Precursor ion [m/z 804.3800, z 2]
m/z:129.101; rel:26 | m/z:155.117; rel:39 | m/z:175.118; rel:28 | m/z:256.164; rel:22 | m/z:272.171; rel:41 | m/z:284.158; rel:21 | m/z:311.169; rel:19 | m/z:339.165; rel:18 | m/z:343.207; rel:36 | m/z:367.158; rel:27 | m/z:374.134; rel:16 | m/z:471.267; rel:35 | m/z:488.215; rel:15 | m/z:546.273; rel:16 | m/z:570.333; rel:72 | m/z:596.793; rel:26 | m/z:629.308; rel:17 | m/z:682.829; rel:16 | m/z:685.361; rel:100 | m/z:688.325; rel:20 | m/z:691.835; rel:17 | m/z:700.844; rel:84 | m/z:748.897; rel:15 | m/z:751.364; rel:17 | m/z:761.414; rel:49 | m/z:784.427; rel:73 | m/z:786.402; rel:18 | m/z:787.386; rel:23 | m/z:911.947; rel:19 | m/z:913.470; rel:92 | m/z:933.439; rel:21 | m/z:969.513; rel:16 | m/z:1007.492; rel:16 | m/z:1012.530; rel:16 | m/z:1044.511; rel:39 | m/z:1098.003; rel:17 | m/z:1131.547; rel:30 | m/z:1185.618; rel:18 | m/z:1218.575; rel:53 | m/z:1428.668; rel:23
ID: [Acetyl]-M[Oxidation]SLSSMEVDVQAPR, 0.90
Formula: C65H110N18O25S2; Calculated mass: 1606.7331 Da; Precursor error: +7.7 ppm; Explained intensity: 54%; Bond coverage: 11 of 13; Protein's organism: Homo sapiens
Peak annotations:
| m/z | ion |
|---|---|
| 175.118 | y1+ |
| 272.171 | y2+ |
| 343.207 | y3+ |
| 471.267 | y4+ |
| 570.333 | y5+ |
| 685.361 | y6+ |
| 784.427 | y7+ |
| 913.470 | y8+ |
| 1044.511 | y9+ |
| 1131.547 | y10+ |
| 1218.575 | y11+ |
| 700.844 | y13-H2O++ |

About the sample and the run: This one is from Homo sapiens. Sample conditions: material: glioblastoma cell line cells. Fragmented by HCD.